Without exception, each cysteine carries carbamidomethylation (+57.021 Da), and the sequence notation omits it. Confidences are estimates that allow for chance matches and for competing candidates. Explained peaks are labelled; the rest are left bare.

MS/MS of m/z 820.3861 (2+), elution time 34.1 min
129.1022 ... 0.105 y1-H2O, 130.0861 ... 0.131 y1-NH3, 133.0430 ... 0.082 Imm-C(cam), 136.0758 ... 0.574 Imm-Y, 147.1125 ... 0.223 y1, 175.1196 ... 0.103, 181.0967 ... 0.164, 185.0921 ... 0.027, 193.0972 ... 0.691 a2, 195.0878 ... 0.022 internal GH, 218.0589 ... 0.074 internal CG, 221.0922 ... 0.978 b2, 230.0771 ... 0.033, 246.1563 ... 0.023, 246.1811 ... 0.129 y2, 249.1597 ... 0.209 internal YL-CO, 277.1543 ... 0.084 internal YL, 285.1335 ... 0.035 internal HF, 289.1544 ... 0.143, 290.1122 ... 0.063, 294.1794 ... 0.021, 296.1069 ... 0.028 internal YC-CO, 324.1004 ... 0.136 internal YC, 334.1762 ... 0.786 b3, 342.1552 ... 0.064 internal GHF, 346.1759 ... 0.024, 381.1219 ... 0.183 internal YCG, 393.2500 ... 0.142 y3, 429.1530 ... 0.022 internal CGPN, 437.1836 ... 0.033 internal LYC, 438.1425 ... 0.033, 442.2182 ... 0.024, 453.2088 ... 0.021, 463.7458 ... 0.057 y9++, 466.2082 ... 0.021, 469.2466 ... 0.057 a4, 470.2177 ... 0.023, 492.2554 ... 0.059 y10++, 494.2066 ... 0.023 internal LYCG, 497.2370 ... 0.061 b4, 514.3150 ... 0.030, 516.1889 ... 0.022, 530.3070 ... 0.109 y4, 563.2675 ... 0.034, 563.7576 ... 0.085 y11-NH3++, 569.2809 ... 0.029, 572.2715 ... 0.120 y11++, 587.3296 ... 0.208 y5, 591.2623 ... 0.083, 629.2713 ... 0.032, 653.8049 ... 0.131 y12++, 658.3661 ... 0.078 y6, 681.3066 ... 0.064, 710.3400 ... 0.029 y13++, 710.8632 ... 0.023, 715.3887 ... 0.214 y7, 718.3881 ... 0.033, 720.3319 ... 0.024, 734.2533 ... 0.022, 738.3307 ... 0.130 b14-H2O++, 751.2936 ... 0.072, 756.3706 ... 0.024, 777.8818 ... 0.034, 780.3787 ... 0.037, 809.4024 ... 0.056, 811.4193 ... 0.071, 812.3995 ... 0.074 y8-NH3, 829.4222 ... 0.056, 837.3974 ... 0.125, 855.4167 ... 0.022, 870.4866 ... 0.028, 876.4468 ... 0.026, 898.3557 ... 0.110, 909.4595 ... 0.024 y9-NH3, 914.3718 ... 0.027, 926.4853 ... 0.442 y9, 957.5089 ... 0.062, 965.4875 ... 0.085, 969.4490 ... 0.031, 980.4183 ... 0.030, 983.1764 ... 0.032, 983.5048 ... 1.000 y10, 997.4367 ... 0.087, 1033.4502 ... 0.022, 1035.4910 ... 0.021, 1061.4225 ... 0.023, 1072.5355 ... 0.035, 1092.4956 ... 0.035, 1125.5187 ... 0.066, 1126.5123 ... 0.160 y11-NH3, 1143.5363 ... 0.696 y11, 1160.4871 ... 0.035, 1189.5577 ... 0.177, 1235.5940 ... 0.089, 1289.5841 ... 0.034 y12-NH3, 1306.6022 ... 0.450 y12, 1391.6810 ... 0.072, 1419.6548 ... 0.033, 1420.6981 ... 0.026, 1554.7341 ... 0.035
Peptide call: GYLYCGPNGAGHFVK [firm]
Modified residues: only the fixed ones; Formula: C75H106N20O20S; Monoisotopic mass: 1638.7613 Da; Share of listed intensity explained: 76%; Backbone bonds with an ion: 12 of 14; Precursor neutral mass: 1638.758 Da; Residues the ladder does not order: G1-Y2, P7-N8

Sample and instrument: The biological material was derived from Frankia alni ACN14a. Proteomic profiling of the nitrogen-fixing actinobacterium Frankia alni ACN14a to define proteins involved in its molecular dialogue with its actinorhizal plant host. Sample conditions: strain: ACN14a. Protease: trypsin. The measurements were made on Q Exactive.